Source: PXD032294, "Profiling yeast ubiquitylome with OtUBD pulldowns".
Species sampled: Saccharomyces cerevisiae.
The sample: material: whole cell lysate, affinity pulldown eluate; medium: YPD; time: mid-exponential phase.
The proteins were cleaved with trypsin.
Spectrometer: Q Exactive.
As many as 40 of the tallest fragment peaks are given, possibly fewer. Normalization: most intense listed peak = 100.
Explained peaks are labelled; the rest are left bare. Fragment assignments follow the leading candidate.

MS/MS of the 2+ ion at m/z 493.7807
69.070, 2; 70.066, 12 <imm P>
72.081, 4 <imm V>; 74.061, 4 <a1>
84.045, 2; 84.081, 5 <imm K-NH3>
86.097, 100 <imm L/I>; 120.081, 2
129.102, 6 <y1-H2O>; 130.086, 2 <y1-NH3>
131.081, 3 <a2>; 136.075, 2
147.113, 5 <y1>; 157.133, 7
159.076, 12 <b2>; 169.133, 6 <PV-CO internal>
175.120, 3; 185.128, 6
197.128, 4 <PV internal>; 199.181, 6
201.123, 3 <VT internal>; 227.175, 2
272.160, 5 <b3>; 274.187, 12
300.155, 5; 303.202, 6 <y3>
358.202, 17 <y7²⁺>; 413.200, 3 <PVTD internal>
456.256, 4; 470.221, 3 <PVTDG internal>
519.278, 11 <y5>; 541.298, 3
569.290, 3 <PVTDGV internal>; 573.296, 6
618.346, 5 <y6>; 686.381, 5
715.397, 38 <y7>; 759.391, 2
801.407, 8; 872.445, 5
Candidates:
1. TGLPVTDGVK	0.99
Mods: none | Chemical formula: C43H75N11O15 | Error: +2.5 ppm | Species: Saccharomyces cerevisiae | Observed mass: 985.547 Da | Residues the ladder does not order: T1-G2, T6-D7, G8-V9